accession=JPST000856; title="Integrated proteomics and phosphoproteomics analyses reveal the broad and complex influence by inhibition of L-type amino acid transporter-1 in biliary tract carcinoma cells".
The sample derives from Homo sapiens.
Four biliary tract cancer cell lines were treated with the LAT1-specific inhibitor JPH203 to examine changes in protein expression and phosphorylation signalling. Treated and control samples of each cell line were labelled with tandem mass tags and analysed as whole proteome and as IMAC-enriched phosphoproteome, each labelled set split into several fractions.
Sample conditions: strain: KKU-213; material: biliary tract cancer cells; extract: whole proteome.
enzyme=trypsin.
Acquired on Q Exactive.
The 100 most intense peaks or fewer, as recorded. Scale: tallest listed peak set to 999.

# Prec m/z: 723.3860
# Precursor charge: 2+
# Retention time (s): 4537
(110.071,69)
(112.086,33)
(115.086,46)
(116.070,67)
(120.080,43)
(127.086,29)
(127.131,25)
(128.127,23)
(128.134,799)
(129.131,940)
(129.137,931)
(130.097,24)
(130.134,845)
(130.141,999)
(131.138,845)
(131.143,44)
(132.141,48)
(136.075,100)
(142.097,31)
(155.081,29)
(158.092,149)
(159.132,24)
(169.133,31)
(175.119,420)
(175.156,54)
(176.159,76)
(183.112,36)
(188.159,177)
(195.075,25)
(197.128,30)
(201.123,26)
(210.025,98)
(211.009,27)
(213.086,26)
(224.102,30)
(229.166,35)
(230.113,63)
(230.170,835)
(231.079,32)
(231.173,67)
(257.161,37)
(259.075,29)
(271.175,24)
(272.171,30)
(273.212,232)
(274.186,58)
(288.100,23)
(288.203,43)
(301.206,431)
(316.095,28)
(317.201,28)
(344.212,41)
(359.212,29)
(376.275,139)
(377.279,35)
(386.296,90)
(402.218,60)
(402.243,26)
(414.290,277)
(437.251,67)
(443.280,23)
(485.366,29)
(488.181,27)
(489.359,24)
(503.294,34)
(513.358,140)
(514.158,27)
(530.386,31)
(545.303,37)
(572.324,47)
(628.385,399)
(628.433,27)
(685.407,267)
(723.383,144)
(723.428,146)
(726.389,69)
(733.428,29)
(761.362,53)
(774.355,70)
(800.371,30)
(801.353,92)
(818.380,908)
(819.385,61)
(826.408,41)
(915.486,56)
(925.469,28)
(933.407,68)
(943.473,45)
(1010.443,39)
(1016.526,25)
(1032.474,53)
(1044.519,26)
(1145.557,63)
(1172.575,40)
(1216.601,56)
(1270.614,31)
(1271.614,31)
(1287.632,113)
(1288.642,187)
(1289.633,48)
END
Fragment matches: nothing assigned
Peptide: no peptide assigned
Precursor neutral mass: 1444.757 Da